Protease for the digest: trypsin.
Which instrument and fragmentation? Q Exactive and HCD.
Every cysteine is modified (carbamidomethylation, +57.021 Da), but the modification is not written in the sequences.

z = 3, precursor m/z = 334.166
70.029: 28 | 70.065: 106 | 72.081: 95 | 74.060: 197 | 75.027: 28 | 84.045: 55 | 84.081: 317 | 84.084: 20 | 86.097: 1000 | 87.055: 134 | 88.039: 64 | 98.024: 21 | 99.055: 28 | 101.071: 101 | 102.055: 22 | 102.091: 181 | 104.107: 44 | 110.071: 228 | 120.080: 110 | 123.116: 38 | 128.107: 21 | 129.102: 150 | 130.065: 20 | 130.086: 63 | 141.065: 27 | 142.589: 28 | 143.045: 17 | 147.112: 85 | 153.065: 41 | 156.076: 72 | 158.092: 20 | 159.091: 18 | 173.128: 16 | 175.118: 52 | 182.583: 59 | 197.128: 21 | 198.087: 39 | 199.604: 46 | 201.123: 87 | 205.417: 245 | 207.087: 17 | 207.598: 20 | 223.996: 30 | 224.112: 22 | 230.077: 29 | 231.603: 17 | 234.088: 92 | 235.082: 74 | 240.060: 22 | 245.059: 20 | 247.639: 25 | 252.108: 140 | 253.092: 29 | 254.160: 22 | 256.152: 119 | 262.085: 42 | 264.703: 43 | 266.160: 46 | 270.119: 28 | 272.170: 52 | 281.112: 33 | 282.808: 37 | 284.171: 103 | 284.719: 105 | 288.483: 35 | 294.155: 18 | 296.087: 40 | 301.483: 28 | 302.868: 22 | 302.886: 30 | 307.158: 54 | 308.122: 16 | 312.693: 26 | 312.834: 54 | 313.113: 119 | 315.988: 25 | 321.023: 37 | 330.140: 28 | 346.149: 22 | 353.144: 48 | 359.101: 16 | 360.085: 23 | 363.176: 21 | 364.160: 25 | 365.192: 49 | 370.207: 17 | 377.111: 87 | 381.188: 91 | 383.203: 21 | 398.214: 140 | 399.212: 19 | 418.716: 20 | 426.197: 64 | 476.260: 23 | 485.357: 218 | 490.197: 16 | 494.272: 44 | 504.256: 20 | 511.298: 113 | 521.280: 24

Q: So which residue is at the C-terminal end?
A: That is lysine (K).

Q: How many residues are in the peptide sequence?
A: The peptide is 8 residues long.

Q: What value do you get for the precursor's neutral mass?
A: The neutral mass is 999.476 Da, from (m/z − 1.00728) × 3.

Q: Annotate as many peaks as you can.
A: y1++ (74.060), imm K-NH3 (84.081), imm L/I (86.097), imm N (87.055), imm D (88.039), imm H (110.071), y1-H2O (129.102), y1-NH3 (130.086), y2++ (142.589), y1 (147.112), b2-CH4SO (198.087), a2 (234.088), b2-NH3 (245.059), y4-NH3++ (247.639), y4++ (256.152), b2 (262.085), y2-H2O (266.160), y2 (284.171), y5++ (312.693), precursor-CH4SO+++ (312.834), b3-CH4SO (313.113), b3-H2O (359.101), b3-NH3 (360.085), int LNH (365.192), y6++ (370.207), b3 (377.111), y3-NH3 (381.188), y3 (398.214), y7-NH3++ (418.716), b4-CH4SO (426.197), b4 (490.197), y4-NH3 (494.272), y4 (511.298)

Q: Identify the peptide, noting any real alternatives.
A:
1. M[Oxidation]NDILNHK (prob. 0.99)